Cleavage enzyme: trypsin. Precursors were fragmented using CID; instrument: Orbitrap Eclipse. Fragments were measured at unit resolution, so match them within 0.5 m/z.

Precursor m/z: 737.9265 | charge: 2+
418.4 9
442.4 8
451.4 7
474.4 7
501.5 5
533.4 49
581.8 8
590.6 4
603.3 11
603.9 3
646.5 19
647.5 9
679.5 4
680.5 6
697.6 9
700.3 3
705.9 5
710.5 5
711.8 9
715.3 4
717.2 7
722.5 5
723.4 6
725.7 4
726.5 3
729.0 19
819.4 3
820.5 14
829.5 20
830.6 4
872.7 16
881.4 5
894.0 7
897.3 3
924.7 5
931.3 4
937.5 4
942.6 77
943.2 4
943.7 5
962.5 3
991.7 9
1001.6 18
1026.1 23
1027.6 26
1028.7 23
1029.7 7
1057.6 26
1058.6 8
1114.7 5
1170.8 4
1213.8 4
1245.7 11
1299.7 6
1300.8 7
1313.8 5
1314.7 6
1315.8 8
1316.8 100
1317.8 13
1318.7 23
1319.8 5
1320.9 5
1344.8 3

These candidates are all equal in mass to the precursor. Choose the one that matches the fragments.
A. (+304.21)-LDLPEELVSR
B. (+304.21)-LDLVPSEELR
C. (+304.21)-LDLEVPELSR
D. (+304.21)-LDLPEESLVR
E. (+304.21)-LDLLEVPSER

A.

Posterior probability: 0.99
Ions assigned: 474.4 y4, 603.3 y5, 829.5 y7, 942.6 y8, 1057.6 y9, 418.4 b1, 533.4 b2, 646.5 b3, 872.7 b5, 1001.6 b6, 1114.7 b7, 1213.8 b8, 1300.8 b9, 924.7 y8-H2O, 729.0 precursor-H2O^2, 647.5 b3 13C, 830.6 y7 13C, 1058.6 y9 13C